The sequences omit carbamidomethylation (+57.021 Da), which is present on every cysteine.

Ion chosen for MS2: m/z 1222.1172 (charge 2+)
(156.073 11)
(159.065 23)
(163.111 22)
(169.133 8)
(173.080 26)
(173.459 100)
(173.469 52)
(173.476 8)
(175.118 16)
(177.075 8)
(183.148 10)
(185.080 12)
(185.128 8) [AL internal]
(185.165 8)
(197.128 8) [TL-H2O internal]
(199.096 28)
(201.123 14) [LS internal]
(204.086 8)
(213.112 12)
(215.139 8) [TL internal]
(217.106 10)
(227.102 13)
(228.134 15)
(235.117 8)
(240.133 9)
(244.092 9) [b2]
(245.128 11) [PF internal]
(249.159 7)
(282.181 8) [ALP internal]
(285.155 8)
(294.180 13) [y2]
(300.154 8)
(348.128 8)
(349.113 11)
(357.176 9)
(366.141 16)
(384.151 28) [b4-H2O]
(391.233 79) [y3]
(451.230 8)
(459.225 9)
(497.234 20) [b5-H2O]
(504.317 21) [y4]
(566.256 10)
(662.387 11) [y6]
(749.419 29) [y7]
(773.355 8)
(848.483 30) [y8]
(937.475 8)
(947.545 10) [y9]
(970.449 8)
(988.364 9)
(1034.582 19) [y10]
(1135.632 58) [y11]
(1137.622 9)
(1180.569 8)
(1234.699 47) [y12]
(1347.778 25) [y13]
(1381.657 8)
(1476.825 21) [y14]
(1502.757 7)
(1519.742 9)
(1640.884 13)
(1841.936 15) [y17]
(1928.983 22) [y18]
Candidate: ENGTLSSDYELVTSVVSSALPFK
Conf.: firm
Formula: C108H171N25O39 | Calculated mass: 2442.2166 Da | Precursor error: +1.3 ppm | Matched intensity: 46% | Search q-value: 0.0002 | Order not fixed by the main ion series: E1-N2, G3-L5, S7-Y9, S18-A19, F22-K23

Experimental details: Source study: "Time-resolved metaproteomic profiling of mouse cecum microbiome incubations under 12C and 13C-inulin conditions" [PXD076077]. Digestion enzyme: trypsin. The peptide ions were fragmented by HCD; the mass spectrometer was Orbitrap Fusion.